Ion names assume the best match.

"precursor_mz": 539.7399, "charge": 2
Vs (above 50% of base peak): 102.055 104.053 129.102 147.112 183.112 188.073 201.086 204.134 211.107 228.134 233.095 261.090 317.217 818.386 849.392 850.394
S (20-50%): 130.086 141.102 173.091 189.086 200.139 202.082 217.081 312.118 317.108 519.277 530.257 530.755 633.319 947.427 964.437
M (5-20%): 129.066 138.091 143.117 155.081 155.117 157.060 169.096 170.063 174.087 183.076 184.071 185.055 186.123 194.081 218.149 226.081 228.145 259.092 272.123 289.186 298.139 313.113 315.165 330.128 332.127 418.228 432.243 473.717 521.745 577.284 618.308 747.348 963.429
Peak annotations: 147.11: y1 +K; 218.15: y2 +A; 289.19: y3 +A; 418.23: y4 +E; 618.31: y6 +AE; 747.35: y7 +E; 818.39: y8 +A; 947.43: y9 +E; 261.09: b2 +ME; 332.13: b3 +A; 129.10: y1-H2O; 130.09: y1-NH3; 200.14: y2-H2O; 233.10: a2; 272.12: internal AEA; 312.12: internal EAE-H2O; 330.13: internal EAE; 102.06: imm E; 104.05: imm M
Proposed sequence: MEAEAEEAAK
P(correct): 0.99
Runners-up: -
PTMs: none | Molecular formula: C43H71N11O19S | Calculated mass: 1077.4648 Da | Matched intensity: 36% | Bond coverage: 8 of 9
Looks chimeric with: LNSENSDLGK, 2+, precursor 538.77. Ions: 204.13: y2; 228.13: b2; 315.17: b3; 317.22: y3; 432.24: y4; 519.28: y5; 633.32: y6; 849.39: y8; 963.43: y9

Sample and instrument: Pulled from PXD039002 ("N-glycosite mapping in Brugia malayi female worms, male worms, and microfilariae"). Taxonomy: Brugia malayi. Experimental condition: material: whole worms; time: adult female; treatment: PNGase F deglycosylation in 18O water; extract: total tryptic peptides (no enrichment). enzyme=trypsin. MS2 spectra: HCD, acquired on Q Exactive.